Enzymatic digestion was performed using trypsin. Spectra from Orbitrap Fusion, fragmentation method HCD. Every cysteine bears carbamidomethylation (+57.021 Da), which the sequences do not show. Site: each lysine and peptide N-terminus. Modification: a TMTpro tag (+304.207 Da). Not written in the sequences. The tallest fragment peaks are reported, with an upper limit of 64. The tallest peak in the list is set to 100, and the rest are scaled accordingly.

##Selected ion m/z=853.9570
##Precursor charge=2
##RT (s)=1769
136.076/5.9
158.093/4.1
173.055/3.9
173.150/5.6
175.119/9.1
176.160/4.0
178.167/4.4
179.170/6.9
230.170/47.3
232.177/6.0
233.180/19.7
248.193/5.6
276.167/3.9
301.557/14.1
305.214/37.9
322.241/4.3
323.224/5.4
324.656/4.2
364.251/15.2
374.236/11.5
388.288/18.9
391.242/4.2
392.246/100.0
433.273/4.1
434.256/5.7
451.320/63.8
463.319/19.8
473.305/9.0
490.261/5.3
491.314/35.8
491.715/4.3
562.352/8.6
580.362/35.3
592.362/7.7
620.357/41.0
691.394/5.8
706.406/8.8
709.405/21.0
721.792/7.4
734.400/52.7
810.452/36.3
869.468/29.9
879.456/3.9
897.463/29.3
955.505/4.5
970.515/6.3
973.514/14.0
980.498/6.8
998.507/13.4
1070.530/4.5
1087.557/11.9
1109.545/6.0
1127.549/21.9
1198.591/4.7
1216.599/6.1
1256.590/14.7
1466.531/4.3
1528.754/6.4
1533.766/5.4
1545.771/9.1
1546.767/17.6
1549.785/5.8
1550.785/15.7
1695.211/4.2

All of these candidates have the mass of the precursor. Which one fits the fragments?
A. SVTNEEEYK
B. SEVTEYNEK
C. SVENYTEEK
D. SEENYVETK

The answer is C. Ion matches (b and y): 7 for A, 7 for B, 15 for C and 3 for D.

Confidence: 99%
Marked peaks: {"136.076": "Y immonium", "305.214": "intact tag", "364.251": "a1", "392.246": "b1", "451.320": "y1", "463.319": "a2", "473.305": "b2-H2O", "491.314": "b2", "562.352": "y2-H2O", "580.362": "y2", "592.362": "a3", "620.357": "b3", "691.394": "y3-H2O", "706.406": "a4", "709.405": "y3", "734.400": "b4", "810.452": "y4", "869.468": "a5", "879.456": "b5-H2O", "897.463": "b5", "955.505": "y5-H2O", "970.515": "a6", "973.514": "y5", "980.498": "b6-H2O", "998.507": "b6", "1070.530": "y6-NH3", "1087.557": "y6", "1109.545": "b7-H2O", "1127.549": "b7", "1198.591": "y7-H2O", "1216.599": "y7", "1256.590": "b8"}